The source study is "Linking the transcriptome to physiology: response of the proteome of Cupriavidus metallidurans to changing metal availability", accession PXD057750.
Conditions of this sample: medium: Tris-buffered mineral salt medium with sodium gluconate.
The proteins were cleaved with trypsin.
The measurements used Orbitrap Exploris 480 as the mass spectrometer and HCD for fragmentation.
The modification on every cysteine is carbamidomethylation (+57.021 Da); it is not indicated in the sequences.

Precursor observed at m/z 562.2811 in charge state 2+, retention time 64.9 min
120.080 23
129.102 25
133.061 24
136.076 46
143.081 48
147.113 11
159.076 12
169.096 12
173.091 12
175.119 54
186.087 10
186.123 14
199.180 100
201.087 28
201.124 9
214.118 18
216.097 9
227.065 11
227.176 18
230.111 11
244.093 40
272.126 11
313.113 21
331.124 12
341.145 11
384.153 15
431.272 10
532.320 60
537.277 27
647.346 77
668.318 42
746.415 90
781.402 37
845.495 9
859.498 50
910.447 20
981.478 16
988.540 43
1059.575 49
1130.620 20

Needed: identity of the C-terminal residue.
R (arginine).

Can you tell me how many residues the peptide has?
A total of 10 residues.

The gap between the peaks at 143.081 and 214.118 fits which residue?
That is a gap of 71.037, so it matches alanine (A) (residue mass 71.037).

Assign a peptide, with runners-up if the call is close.
AAAELMSQFR
Estimated probability: 99%

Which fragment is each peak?
ion	m/z
y_1 +R	175.119
y_4 +SQF	537.277
y_5 +M	668.318
y_6 +L	781.402
y_7 +E	910.447
y_8 +A	981.478
b_2 +AA	143.081
b_3 +A	214.118
a_3	186.123
internal-AAE	272.126
Imm-F	120.080

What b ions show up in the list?
b2 and b3.

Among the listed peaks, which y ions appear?
y1, y4, y5, y6, y7 and y8.